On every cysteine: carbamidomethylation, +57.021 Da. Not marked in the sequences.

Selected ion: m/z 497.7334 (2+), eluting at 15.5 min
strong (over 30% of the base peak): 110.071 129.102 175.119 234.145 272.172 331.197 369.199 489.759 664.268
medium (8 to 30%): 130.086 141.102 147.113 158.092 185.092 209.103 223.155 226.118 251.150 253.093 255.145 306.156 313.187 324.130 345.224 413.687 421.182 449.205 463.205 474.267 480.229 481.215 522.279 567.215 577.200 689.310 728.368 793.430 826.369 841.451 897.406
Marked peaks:
147.113	y1 +K
234.145	y2 +S
331.197	y3 +P
689.310	y6 +DQD
826.369	y7 +H
413.687	y7++
897.406	y8 +A
449.205	y8++
306.156	b3 +PAH
421.182	b4 +D
664.268	b6 +QD
129.102	y1-H2O
130.086	y1-NH3
313.187	y3-H2O
141.102	a2
185.092	internal PS
209.103	internal AH
253.093	internal HD
324.130	internal AHD
110.071	Imm-H
First choice: PAHDQDPSK, 0.99
PTMs: none; Formula: C41H63N13O16; Precursor mass error: +0.7 ppm; Cleavages seen: 7 of 8; Protein's organism: Homo sapiens; Observed mass: 993.452 Da

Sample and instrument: The sample derives from Homo sapiens. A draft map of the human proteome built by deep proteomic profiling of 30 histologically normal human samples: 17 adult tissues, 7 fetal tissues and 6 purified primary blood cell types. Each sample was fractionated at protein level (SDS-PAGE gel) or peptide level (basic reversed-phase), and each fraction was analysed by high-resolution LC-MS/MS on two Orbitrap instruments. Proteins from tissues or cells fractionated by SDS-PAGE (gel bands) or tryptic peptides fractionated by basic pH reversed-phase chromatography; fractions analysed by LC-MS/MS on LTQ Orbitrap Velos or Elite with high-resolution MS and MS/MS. Recorded for this sample: clinical group: histologically normal; time: adult; material: urinary bladder; extract: basic reversed-phase peptide fractionation; method: basic reversed-phase fractionation, LTQ Orbitrap Elite; fraction: 15. Precursor fragmentation: HCD.